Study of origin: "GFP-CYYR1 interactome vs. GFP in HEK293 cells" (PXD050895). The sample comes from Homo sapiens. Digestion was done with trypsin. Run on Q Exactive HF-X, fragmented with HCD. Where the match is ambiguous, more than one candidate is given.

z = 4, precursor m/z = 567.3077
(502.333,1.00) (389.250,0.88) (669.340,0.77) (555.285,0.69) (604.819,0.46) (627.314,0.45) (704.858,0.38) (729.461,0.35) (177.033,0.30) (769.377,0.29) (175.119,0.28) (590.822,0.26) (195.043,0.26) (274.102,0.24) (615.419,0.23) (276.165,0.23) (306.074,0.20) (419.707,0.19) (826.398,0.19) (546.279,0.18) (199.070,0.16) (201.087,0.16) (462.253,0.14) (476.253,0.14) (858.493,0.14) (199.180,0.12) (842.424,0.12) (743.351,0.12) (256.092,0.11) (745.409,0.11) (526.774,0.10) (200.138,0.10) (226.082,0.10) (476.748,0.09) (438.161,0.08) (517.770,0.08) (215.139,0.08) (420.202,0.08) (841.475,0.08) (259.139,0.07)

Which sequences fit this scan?
RWFHPNITGVEAENLLLTR [near certain]

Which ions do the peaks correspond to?
175.119: y1
276.165: y2
389.250: y3
502.333: y4
615.419: y5
729.461: y6
627.314: b4
419.707: b6 2+
476.253: b7 2+
526.774: b8 2+
555.285: b9 2+
604.819: b10 2+
669.340: b11 2+
704.858: b12 2+
769.377: b13 2+
826.398: b14 2+
259.139: y2-NH3
841.475: y7-NH3
517.770: b8-H2O 2+
546.279: b9-H2O 2+
201.087: int EA
215.139: int IT

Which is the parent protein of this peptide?
Tyrosine-protein phosphatase non-receptor type 11 (PTPN11, Q06124), residues 5 to 23.

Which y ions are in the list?
y1, y2, y3, y4, y5 and y6.